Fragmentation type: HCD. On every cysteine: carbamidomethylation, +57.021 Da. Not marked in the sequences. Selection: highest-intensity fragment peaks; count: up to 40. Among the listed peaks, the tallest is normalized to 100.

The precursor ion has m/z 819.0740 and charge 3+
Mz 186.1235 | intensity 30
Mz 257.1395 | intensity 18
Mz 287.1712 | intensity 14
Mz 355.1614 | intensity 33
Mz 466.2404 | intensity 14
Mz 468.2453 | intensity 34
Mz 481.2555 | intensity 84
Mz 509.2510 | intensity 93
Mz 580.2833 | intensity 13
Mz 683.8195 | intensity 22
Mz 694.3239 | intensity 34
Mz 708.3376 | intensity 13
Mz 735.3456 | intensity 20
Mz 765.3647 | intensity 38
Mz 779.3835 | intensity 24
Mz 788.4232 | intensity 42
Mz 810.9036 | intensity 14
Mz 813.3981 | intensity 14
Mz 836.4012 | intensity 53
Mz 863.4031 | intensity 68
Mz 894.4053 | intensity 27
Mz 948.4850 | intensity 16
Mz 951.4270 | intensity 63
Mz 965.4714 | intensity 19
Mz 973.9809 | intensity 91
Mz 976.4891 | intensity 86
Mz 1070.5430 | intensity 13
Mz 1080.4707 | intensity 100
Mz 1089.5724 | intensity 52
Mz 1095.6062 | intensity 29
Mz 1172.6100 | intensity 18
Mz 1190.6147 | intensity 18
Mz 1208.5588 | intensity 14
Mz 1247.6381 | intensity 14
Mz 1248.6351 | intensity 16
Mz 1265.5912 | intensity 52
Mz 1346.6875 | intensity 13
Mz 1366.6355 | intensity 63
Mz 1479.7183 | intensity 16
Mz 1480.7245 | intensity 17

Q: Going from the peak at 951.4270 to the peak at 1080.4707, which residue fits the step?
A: The observed gap, 129.0437, agrees with the residue mass of glutamate (E), 129.0426.

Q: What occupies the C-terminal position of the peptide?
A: Residue: glycine (G).

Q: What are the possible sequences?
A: (-17.03)-QLFHPEQLITGKEDAANNYARG
Conf.: 99%

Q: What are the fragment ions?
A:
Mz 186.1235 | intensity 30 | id GK internal
Mz 257.1395 | intensity 18 | id ?
Mz 287.1712 | intensity 14 | id TGK internal
Mz 355.1614 | intensity 33 | id b3-NH3
Mz 466.2404 | intensity 14 | id y4
Mz 468.2453 | intensity 34 | id PEQL internal
Mz 481.2555 | intensity 84 | id a4
Mz 509.2510 | intensity 93 | id b4
Mz 580.2833 | intensity 13 | id y5
Mz 683.8195 | intensity 22 | id y13(2+)
Mz 694.3239 | intensity 34 | id y6
Mz 708.3376 | intensity 13 | id ?
Mz 735.3456 | intensity 20 | id b6
Mz 765.3647 | intensity 38 | id y7
Mz 779.3835 | intensity 24 | id ?
Mz 788.4232 | intensity 42 | id ?
Mz 810.9036 | intensity 14 | id ?
Mz 813.3981 | intensity 14 | id precursor-NH3(3+)
Mz 836.4012 | intensity 53 | id y8
Mz 863.4031 | intensity 68 | id b7
Mz 894.4053 | intensity 27 | id ?
Mz 948.4850 | intensity 16 | id ?
Mz 951.4270 | intensity 63 | id y9
Mz 965.4714 | intensity 19 | id y18-NH3(2+)
Mz 973.9809 | intensity 91 | id y18(2+)
Mz 976.4891 | intensity 86 | id b8
Mz 1070.5430 | intensity 13 | id ?
Mz 1080.4707 | intensity 100 | id y10
Mz 1089.5724 | intensity 52 | id b9
Mz 1095.6062 | intensity 29 | id ?
Mz 1172.6100 | intensity 18 | id ?
Mz 1190.6147 | intensity 18 | id b10
Mz 1208.5588 | intensity 14 | id y11
Mz 1247.6381 | intensity 14 | id b11
Mz 1248.6351 | intensity 16 | id b11 iso1
Mz 1265.5912 | intensity 52 | id y12
Mz 1346.6875 | intensity 13 | id ?
Mz 1366.6355 | intensity 63 | id y13
Mz 1479.7183 | intensity 16 | id y14
Mz 1480.7245 | intensity 17 | id y14 iso1

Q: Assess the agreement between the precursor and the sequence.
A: Using the theoretical m/z of 819.0715, one obtains an error of +3.0 ppm.

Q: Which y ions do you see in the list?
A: y4, y5, y6, y7, y8, y9, y10, y11, y12, y13, y14 and y18.